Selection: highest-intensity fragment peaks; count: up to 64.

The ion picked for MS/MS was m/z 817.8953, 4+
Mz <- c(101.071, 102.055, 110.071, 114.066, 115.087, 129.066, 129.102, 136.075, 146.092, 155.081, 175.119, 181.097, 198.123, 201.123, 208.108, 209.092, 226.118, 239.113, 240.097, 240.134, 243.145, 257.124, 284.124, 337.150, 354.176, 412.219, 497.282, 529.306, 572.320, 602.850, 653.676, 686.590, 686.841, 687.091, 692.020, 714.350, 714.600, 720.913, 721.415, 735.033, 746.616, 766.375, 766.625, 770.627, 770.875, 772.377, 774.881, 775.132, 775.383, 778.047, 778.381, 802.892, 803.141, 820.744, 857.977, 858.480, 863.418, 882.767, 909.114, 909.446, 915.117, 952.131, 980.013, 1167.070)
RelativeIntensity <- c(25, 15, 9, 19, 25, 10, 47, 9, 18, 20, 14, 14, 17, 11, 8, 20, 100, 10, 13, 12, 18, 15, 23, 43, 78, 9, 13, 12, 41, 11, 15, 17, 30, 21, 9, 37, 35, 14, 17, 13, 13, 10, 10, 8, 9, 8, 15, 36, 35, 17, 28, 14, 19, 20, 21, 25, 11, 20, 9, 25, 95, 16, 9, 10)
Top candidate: no reliable match

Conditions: The peptides result from digestion with trypsin.